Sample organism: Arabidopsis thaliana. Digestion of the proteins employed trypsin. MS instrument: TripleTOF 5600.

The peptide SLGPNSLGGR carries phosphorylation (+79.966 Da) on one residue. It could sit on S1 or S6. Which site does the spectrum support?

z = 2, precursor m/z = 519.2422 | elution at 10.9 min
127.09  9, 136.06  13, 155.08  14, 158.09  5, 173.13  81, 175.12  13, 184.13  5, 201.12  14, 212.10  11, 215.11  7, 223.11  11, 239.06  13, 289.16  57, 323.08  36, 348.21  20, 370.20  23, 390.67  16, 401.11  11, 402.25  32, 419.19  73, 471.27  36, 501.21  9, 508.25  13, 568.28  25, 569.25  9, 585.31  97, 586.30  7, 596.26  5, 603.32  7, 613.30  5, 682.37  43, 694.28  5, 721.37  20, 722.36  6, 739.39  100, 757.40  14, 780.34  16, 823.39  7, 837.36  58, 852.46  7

The ions y8 2+ at 419.19, y7 at 780.34 and y8 at 837.36 fit S6 and not S1. The site is S6: SLGPNS(+79.97)LGGR.

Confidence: 0.99
Peak assignments:
y1: 175.12
y3: 289.16
y4: 402.25
y5: 569.25
y7: 780.34
y7 2+: 390.67
y8: 837.36
y8 2+: 419.19
b2: 201.12
y1-NH3: 158.09
y2-NH3: 215.11
y5-H3PO4: 471.27
y6-H3PO4: 585.31
y7-H3PO4: 682.37
y8-H3PO4: 739.39
y8-H3PO4 2+: 370.20
y9-H3PO4: 852.46
a2: 173.13
internal PN: 212.10